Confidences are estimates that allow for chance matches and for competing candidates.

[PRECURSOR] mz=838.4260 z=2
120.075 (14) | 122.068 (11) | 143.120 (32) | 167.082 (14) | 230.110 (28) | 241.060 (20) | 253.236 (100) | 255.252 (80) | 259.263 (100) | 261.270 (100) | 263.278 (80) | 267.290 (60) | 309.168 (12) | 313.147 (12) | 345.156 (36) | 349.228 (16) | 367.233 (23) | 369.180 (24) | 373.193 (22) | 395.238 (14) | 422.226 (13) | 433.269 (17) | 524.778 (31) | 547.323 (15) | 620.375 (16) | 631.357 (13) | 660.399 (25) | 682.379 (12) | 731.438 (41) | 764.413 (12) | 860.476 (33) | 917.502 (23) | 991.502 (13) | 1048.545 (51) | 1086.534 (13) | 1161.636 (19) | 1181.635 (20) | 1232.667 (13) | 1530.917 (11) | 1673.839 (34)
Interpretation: (tmtpro)-QNLAEMGLAVDPN
Estimated probability: 90%
Modified residues: a TMTpro tag on the N-terminus | Molecular formula: C65[13C]7H119N17[15N]2O24S | Theoretical neutral mass: 1674.8572 Da | Error: -11.8 ppm | Backbone bonds with an ion: 10 of 12 | Order not fixed by the main ion series: V10-D11, P12-N13
Labelled peaks:
230.110	y2
433.269	b1
547.323	b2
660.399	b3
731.438	b4
860.476	b5
991.502	b6
1048.545	b7
1161.636	b8
1232.667	b9
373.193	internal MGLA

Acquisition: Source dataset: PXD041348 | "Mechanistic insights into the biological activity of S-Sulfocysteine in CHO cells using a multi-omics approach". The sample derives from Cricetulus griseus. Experimental condition: run type: fraction series; strain: CHO-K1 GS; material: cells; extract: tryptic peptides, high pH reversed-phase fraction; fraction: fraction 2. Proteolysis was carried out with trypsin. The experiment used timsTOF Pro as its mass spectrometer.